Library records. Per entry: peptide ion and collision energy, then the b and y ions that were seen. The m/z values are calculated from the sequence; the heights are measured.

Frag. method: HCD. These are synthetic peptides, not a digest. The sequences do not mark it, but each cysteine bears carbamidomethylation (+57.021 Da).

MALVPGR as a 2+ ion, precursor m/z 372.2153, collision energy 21
175.119 3 y1
203.085 56 b2
214.634 1 y4++
232.140 1 y2
271.176 1 y5++
306.695 1 y6++
316.169 38 b3
329.193 80 y3
415.237 5 b4
428.262 41 y4
541.346 100 y5
612.383 56 y6

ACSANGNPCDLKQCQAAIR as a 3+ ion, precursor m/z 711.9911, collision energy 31
175.119 14 y1
232.075 28 b2
319.107 9 b3
359.240 5 y3
430.277 4 y4
487.764 8 y8++
544.306 8 y9++
558.336 4 y5
681.834 11 y11++
718.366 13 y6
730.361 100 y12++
787.382 11 y13++
815.893 32 y14++
846.425 28 y7
872.914 27 y15++
908.433 21 y16++
951.949 84 y17++
974.520 7 y8
1087.604 11 y9
1202.631 7 y10
1459.714 12 y12

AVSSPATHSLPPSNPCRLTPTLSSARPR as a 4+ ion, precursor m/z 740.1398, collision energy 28
171.113 25 b2
175.119 9 y1
258.145 9 b3
637.339 8 y17+++
669.690 100 y18+++
707.385 15 y19+++
722.365 11 b15++
736.395 45 y20+++
751.373 6 b8
782.082 27 y21+++
806.441 7 y14++
815.764 11 y22+++
820.416 4 b24+++
838.405 12 b9
871.794 26 y24+++
900.805 6 y25+++
929.815 24 y26+++
951.489 7 b10
955.505 9 y17++
987.497 3 b19++
1004.031 37 y18++
1060.573 4 y19++
1104.089 6 y20++

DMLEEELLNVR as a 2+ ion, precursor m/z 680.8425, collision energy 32
175.119 20 y1
247.075 77 b2
274.187 10 y2
360.159 18 b3
388.230 31 y3
436.745 3 y7++
489.201 9 b4
501.314 34 y4
614.398 34 y5
743.441 41 y6
747.287 4 b6
872.484 100 y7
1001.526 96 y8
1114.610 32 y9

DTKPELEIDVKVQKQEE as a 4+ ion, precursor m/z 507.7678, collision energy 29
148.060 82 y1
217.082 23 b2
277.103 5 y2
286.140 5 b5++
342.682 19 b6++
405.162 5 y3
405.891 7 y10+++
407.203 4 b7++
444.743 20 y7++
494.277 56 y8++
499.272 24 b13+++
533.257 8 y4
551.791 100 y9++
571.272 43 b5
604.663 17 y15+++
608.333 86 y10++
638.346 6 y16+++
672.854 32 y11++
684.356 46 b6
760.384 14 y6
813.399 20 b7
842.444 9 y14++
888.479 7 y7

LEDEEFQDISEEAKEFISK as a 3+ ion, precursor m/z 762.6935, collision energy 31
147.113 38 y1
234.145 48 y2
243.134 100 b2
347.229 8 y3
358.161 42 b3
494.297 19 y4
540.782 9 y9++
584.298 28 y10++
623.340 15 y5
640.840 17 y11++
698.354 33 y12++
822.472 16 y7
835.917 70 y14++
900.439 34 y15++
951.515 15 y8
964.960 24 y16++
1022.473 88 y17++
1086.995 25 y18++
1167.589 67 y10
1280.673 17 y11
1395.700 23 y12